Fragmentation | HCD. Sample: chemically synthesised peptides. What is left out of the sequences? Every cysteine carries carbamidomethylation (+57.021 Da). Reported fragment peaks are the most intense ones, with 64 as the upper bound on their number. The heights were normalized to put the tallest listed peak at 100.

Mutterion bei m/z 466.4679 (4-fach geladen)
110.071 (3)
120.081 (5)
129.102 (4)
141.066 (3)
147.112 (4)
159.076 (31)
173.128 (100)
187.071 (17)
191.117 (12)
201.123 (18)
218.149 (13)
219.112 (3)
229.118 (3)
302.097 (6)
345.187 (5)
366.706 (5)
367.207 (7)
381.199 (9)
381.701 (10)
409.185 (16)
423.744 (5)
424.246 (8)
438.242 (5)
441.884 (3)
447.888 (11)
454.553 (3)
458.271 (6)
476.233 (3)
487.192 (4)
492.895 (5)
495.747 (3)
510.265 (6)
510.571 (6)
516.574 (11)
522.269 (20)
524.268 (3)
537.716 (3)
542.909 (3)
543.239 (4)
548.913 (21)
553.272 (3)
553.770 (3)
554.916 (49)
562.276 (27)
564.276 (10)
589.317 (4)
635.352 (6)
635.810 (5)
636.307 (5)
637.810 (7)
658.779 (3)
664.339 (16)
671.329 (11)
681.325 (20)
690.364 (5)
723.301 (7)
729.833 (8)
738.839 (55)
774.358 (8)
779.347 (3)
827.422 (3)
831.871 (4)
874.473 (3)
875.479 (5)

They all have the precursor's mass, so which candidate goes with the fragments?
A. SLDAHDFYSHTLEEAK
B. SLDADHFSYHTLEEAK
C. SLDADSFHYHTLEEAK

SLDADSFHYHTLEEAK, labeled C. Series b and y, matched ions: 13 for A, 16 for B and 18 for C.

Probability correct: 99%
Fragment matches: 110.071 -> Imm-H, 120.081 -> Imm-F, 129.102 -> y1-H2O, 147.112 -> y1, 159.076 -> internal DA-CO, 173.128 -> a2, 187.071 -> internal DA, 201.123 -> b2, 218.149 -> y2, 229.118 -> internal LD, 302.097 -> internal DAD, 454.553 -> y11^3, 476.233 -> y4, 487.192 -> internal DSFH, 492.895 -> y12^3, 495.747 -> y8^2, 516.574 -> y13^3, 554.916 -> y14^3, 564.276 -> y9^2, 589.317 -> y5, 637.810 -> y10^2, 681.325 -> y11^2, 690.364 -> y6, 729.833 -> y12-H2O^2, 738.839 -> y12^2, 774.358 -> y13^2, 827.422 -> y7, 831.871 -> y14^2